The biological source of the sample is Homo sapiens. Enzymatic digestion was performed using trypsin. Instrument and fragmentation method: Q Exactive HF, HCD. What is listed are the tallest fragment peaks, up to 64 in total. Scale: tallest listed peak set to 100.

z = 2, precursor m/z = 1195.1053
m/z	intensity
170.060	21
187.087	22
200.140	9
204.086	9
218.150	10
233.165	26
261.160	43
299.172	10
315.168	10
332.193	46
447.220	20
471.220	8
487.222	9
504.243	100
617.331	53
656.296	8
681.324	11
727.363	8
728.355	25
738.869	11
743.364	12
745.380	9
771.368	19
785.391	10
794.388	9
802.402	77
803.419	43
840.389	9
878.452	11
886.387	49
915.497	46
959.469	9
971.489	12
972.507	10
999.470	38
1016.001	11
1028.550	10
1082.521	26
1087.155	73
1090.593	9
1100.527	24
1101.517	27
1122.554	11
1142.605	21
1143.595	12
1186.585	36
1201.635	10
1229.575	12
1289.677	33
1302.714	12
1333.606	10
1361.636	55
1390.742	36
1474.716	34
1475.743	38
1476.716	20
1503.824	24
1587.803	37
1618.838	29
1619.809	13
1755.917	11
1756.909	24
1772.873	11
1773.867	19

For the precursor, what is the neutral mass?
(m/z − 1.00728) × 2 = 2388.196 Da.

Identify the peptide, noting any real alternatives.
FLVNC[+57.0215]HDLTFNILGQIGDNAK, probability 99%

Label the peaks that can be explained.
504.243 [y(5)]; 802.402 [y(8)]; 1361.636 [b(11)]; 617.331 [y(6)]; 886.387 [b(7)]; 915.497 [y(9)]; 332.193 [y(3)]; 261.160 [b(2)]; 999.470 [b(8)]; 1587.803 [b(13)]; 1186.585 [prec-NH3++]; 1390.742 [y(13)]; 1474.716 [b(12)]; 1289.677 [y(12)]; 1618.838 [y(15)]; 233.165 [a(2)]; 1082.521 [b(9)-H2O]; 728.355 [y(7)-NH3]; 1503.824 [y(14)]; 1100.527 [b(9)]; 1142.605 [y(11)]; 447.220 [y(4)]; 1773.867 [b(15) iso1]; 771.368 [b(6)]; 1229.575 [b(10)-H2O]; 743.364 [a(6)]; 878.452 [y(16)++]; 1772.873 [b(15)]; 681.324 [b(11)++]; 1755.917 [y(16)]; 299.172 [LGQ internal]; 315.168 [y(3)-NH3]; 218.150 [y(2)]; 785.391 [y(8)-NH3]; 745.380 [y(7)]; 200.140 [y(2)-H2O]; 487.222 [y(5)-NH3]; 794.388 [b(13)++]; 727.363 [y(7)-H2O]